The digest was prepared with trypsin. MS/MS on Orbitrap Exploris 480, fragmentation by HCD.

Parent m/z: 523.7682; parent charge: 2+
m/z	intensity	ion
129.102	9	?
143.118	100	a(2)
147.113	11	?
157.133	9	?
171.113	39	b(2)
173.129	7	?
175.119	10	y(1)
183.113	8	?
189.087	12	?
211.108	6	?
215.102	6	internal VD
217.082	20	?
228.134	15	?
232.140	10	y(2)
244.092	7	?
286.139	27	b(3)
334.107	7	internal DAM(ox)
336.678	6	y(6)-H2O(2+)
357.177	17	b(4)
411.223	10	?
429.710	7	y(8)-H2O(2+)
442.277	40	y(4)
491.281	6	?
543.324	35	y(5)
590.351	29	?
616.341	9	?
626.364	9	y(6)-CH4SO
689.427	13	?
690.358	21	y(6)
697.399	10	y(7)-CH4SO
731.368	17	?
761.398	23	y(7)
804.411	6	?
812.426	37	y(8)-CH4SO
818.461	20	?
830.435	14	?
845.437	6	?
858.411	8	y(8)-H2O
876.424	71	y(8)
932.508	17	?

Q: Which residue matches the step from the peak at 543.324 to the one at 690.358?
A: The step is 147.034; methionine (M) with oxidation has residue mass 147.035 and matches it.

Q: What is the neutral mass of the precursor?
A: The value is 1045.522 Da, the product of (m/z − 1.00728) and 2.

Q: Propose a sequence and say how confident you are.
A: AVDAM(ox)TPIGR (very high)

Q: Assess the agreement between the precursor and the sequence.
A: Theory gives m/z 523.7686; the error is then -0.7 ppm.